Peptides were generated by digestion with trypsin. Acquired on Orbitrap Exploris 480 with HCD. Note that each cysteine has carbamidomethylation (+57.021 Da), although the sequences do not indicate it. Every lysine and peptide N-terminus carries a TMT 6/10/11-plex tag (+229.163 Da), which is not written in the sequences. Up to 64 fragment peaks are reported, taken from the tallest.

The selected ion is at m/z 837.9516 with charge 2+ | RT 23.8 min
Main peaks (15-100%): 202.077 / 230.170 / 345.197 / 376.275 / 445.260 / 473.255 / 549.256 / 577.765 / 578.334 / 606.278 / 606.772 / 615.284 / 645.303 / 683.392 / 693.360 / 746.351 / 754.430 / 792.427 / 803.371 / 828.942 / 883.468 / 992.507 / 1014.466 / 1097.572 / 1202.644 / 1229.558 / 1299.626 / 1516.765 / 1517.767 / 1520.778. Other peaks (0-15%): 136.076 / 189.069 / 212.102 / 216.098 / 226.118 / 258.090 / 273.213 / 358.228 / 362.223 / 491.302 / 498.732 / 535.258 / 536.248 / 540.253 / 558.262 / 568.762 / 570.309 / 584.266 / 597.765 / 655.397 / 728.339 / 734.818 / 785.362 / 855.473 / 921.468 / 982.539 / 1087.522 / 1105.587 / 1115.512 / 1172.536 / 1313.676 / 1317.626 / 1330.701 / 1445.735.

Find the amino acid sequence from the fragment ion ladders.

Precursor m/z = 837.9516, charge = 2+, neutral mass = 1673.889 Da.

y series, C-terminal residue first, counted from water plus a proton (19.018):
y1 376.275: +357.257 = K(+229.16)
y2 491.302: +115.027 = D
y3 578.334: +87.032 = S
y4 693.360: +115.026 = D
y5 792.427: +99.067 = V
y6 921.468: +129.041 = E
y7 992.507: +71.039 = A
y8 1105.587: +113.080 = L/I
y9 1202.644: +97.057 = P
y10 1330.701: +128.057 = Q
From the last y ion up to MH+: 344.19 = D with the terminal +229.16

b series read N-terminus first; origin at a proton (1.007):
b1 345.197: +344.190 = D with the terminal +229.16
b2 473.255: +128.058 = Q
b3 570.309: +97.054 = P
b4 683.392: +113.083 = L/I
b5 754.430: +71.038 = A
b6 883.468: +129.038 = E
b7 982.539: +99.071 = V
b8 1097.572: +115.033 = D
b10 1299.626: +202.054 = possibly D + S (order not shown)
Last b ion to MH+ minus water: 357.26 = K(+229.16)

DQPIAEVDSDK is the matched peptide, and its calculated mass is 1673.888 Da. Telling L from I takes more than these masses.

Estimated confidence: 99%
Explained peaks: 473.255 [b2] | 376.275 [y1] | 230.170 [cleaved tag] | 345.197 [b1] | 1202.644 [y9] | 578.334 [y3] | 992.507 [y7] | 1097.572 [b8] | 445.260 [a2] | 1299.626 [b10] | 883.468 [b6] | 683.392 [b4] | 792.427 [y5] | 693.360 [y4] | 754.430 [b5] | 828.942 [p-H2O++] | 921.468 [y6] | 655.397 [a4] | 570.309 [b3] | 1313.676 [y10-NH3] | 982.539 [b7] | 1105.587 [y8] | 1330.701 [y10] | 491.302 [y2] | 226.118 [internal QP] | 855.473 [a6]